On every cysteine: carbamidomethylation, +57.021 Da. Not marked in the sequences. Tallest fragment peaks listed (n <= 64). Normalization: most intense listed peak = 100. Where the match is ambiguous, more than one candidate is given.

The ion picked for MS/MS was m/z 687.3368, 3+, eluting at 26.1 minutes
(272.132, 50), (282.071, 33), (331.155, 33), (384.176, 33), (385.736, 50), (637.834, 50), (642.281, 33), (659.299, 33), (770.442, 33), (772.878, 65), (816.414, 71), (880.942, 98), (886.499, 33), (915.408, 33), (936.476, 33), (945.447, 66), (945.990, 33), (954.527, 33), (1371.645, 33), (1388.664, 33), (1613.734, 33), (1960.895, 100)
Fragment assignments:
y19 1960.895
y17++ 880.942
y16++ 816.414
y18++ 945.447
y15++ 772.878
y7++ 385.736
y9-H2O 954.527
y13-NH3 1371.645
y13 1388.664
Possible sequences: {"VAEESGVDAETSDGTLPARR": "90%"}
PTMs: none
Precursor mass error: +3.3 ppm
Bond coverage: 7 of 19
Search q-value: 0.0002
From protein: Phospholipid-transporting ATPase ABCA1 (Abca1, P41233)
Residues: 1251-1270
Species: Mus musculus
Order not fixed by the main ion series: G6-V7, D8-D13, G14-R20

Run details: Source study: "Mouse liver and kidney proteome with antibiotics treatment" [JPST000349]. The sample was sourced from Mus musculus. Sample conditions: material: liver. The digesting enzyme was trypsin. What were the spectra measured on? TripleTOF 5600.